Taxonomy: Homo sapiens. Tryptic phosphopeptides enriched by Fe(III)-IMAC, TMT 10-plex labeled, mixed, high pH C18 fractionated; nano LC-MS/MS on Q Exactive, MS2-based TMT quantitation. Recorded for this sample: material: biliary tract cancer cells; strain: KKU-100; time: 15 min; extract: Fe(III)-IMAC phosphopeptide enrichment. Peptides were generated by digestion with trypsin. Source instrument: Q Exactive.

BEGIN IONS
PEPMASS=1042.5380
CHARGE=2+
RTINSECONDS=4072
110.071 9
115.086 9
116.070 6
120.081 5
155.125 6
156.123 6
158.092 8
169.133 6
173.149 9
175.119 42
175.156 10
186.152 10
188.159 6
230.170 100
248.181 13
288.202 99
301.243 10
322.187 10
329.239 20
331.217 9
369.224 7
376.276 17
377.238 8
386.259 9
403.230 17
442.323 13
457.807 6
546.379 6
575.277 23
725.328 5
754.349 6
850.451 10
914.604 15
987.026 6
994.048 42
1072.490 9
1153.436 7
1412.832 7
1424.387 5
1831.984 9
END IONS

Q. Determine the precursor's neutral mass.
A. Neutral mass: 2083.061 Da; formula: (m/z − 1.00728) × 2.

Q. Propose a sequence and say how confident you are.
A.
1) (+229.16)-VIK(+229.16)DEALS(+79.97)DGDDLR 99%

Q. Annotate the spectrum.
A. 158.092 y1-NH3, 175.119 y1, 230.170 intact tag, 288.202 y2, 301.243 a1, 329.239 b1, 403.230 y3, 442.323 b2, 575.277 y5, 914.604 b4, 1072.490 y10-H3PO4, 1153.436 y10-NH3

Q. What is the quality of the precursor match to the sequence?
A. The m/z calculates to 1042.5375, so the error is +0.5 ppm.

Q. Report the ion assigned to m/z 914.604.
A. The ion b4 accounts for m/z 914.604: the first 4 residues (VIKD), charge 1+.

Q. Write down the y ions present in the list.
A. y1, y2, y3 and y5.

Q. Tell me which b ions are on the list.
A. b1, b2 and b4.